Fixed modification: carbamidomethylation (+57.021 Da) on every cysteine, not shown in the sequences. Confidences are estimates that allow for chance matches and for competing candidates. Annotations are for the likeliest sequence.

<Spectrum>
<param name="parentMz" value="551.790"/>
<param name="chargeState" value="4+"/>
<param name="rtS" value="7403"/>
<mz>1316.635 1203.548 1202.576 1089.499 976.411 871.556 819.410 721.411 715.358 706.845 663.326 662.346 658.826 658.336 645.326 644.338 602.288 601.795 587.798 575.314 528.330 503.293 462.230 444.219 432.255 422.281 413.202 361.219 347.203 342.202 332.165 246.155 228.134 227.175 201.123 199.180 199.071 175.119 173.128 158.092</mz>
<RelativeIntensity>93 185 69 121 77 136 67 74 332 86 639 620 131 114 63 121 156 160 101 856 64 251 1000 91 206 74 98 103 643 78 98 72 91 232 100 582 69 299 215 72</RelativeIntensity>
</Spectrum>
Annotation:
m/z 462.230: y4
m/z 575.314: y5
m/z 347.203: y3
m/z 662.346: y6
m/z 199.180: a2
m/z 715.358: b12++
m/z 175.119: y1
m/z 227.175: b2
m/z 173.128: IS-CO internal
m/z 601.795: b10++
m/z 644.338: y6-H2O
m/z 658.336: b11++
m/z 201.123: IS internal
m/z 444.219: y4-H2O
m/z 228.134: IN internal
m/z 706.845: b12-NH3++
m/z 342.202: b3
m/z 158.092: y1-NH3
m/z 246.155: y2
m/z 1202.576: b10
Rank 1: LLDDGKEHFFINISLDTAR [secure, 99%]
PTMs: none; Explained intensity: 68%; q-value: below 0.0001; Protein match: Uncharacterized protein YncE (yncE, Q8X9X2)

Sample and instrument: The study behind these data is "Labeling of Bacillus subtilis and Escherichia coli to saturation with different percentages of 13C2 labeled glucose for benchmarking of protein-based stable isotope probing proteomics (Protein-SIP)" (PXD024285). The study covers Escherichia coli and Bacillus subtilis subsp. subtilis 6051-HGW. Sample conditions: strain: K12; material: cells; medium: M9 minimal medium with glucose; treatment: glucose-2-13C labeling; dose: 0% 13C2 glucose (natural abundance). Digest: trypsin. Mass spectrometer Q Exactive Plus, fragmentation HCD.